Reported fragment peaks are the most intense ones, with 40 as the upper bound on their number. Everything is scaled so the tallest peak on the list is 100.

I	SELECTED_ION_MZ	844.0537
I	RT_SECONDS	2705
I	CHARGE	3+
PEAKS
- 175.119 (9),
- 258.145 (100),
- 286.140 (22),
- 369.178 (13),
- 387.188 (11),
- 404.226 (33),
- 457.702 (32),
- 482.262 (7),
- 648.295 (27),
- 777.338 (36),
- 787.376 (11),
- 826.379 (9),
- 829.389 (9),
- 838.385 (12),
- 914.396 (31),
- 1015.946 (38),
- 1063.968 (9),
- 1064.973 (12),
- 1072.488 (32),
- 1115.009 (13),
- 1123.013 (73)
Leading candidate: (cam)-DLTLSTRPEEGC(cam)SLHEEDTQR, tentative
Precursor neutral mass: 2529.139 Da
Fragment ions:
m/z 175.119: y1
m/z 258.145: a2
m/z 286.140: b2
m/z 369.178: b3-18
m/z 387.188: b3
m/z 404.226: y3
m/z 457.702: y7(2+)
m/z 482.262: b4-18
m/z 648.295: y5
m/z 777.338: y6
m/z 838.385: p-17(3+)
m/z 914.396: y7
m/z 1015.946: y17(2+)
m/z 1063.968: b18(2+)
m/z 1072.488: y18(2+)
m/z 1123.013: y19(2+)

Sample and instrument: This one is from Mus musculus. Recorded for this sample: material: soleus muscle fiber sarcoplasm, laser-microdissected; extract: tryptic digest. The proteins underwent trypsin digestion. MS instrument: Q Exactive.